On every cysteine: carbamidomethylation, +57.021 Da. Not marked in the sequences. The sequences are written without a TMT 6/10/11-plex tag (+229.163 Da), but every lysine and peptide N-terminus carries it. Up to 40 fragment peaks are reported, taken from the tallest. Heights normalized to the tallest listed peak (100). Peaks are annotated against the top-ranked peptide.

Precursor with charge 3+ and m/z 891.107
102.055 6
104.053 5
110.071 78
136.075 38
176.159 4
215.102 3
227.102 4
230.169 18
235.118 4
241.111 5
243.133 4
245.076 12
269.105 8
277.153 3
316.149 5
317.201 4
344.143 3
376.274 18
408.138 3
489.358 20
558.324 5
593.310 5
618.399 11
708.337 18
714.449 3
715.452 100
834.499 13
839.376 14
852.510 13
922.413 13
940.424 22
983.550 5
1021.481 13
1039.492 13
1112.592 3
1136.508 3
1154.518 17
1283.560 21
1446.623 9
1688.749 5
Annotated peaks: y1 376.274 | y2 489.358 | y3 618.399 | y4 715.452 | y5 852.510 | y6 983.550 | y7 1112.592 | b1 317.201 | b3 593.310 | b4 708.337 | b5 839.376 | b6 940.424 | b7 1039.492 | b8 1154.518 | b9 1283.560 | b10 1446.623 | b12 1688.749 | y5-H2O 834.499 | b6-H2O 922.413 | b7-H2O 1021.481 | b8-H2O 1136.508 | internal VD 215.102 | internal PE 227.102 | internal HP 235.118 | internal MH-CO 241.111 | internal LE 243.133 | internal ED 245.076 | internal MH 269.105 | internal YL 277.153 | internal TVD 316.149 | internal VDE 344.143 | internal DEY 408.138 | imm(E) 102.055 | imm(M) 104.053 | imm(H) 110.071 | imm(Y) 136.075 | intact tag 230.169
Candidates:
1. SFEDMTVDEYLEMHPELK	high, 99%
PTMs: only the fixed ones
Calculated monoisotopic mass: 2670.2963 Da
Cleavages seen: 16 of 17
Precursor neutral mass: 2670.299 Da
Order taken from the database: F2-E3

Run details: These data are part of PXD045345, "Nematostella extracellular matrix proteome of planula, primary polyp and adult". The sample material stems from Nematostella vectensis. Experimental condition: material: decellularized mesoglea (extracellular matrix). Peptides were produced with trypsin as the protease. The peptides were measured on Q Exactive.